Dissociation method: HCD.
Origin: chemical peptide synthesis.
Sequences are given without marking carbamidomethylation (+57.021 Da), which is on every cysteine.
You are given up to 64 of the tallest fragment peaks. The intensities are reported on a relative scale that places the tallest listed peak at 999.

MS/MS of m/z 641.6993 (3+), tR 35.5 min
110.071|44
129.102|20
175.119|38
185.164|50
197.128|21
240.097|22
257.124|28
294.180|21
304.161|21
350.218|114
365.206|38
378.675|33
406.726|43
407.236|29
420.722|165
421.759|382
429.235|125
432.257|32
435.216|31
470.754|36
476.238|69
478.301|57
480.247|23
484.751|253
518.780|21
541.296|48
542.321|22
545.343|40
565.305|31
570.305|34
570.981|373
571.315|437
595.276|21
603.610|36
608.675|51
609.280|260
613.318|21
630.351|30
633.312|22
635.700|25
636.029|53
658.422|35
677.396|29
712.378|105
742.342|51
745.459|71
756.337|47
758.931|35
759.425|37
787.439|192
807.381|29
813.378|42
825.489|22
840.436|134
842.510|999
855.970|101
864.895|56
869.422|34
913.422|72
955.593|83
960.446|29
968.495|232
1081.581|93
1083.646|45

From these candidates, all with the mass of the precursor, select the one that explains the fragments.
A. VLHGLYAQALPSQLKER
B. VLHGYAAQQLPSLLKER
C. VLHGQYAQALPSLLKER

Option B.

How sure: almost certain, 99%
Fragment assignments:
175.119 y1+
304.161 y2+
432.257 y3+
545.343 y4+
658.422 y5+
745.459 y6+
842.510 y7+
421.759 y7++
955.593 y8+
478.301 y8++
1083.646 y9+
677.396 y12++
758.931 y13++
787.439 y14++
855.970 y15++
570.981 y15+++
608.675 y16+++
350.218 b3+
407.236 b4+
570.305 b5+
712.378 b7+
840.436 b8+
420.722 b8++
968.495 b9+
484.751 b9++
1081.581 b10+
541.296 b10++
825.489 y7-NH3+
476.238 b9-NH3++
185.164 a2+
635.700 prec-H2O+++
636.029 prec-NH3+++
257.124 internal-QQ
110.071 imm. H
571.315 y15+++ iso1
759.425 y13++ iso1